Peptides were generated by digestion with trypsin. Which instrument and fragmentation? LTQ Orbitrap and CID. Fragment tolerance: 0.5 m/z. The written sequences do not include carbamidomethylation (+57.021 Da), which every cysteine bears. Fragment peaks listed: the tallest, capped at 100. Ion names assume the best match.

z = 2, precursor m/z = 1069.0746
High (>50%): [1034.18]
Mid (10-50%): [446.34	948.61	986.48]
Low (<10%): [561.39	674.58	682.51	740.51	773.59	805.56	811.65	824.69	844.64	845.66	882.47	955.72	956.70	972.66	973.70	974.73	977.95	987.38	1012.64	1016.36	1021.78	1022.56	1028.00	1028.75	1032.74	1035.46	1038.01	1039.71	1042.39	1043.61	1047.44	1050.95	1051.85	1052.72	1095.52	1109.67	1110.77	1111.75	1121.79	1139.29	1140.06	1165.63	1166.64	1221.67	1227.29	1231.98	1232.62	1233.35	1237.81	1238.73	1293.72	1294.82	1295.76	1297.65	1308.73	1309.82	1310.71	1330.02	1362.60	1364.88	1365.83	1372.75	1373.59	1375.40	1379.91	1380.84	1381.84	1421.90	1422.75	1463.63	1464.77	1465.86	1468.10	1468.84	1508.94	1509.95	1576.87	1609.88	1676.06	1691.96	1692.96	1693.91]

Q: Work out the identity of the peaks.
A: 446.34 = y4 | 674.58 = y6 | 773.59 = y7 | 844.64 = y8 | 972.66 = y9 | 1109.67 = y10 | 1237.81 = y11 | 1308.73 = y12 | 1379.91 = y13 | 1012.64 = y19++ | 1293.72 = b12 | 1364.88 = b13 | 1691.96 = b16 | 845.66 = y8 isotope | 973.70 = y9 isotope | 1110.77 = y10 isotope | 1238.73 = y11 isotope | 1294.82 = b12 isotope | 1309.82 = y12 isotope | 1365.83 = b13 isotope | 1380.84 = y13 isotope | 1692.96 = b16 isotope

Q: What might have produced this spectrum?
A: LATLETEAAQHQAVIDGLTR
Certainty: 0.90
Alternative assignments: none

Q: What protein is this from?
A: Protein phosphatase 1 regulatory subunit 21 (Ppp1r21, Q3TDD9), residues 144 to 163.

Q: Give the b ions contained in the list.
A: b12, b13 and b16.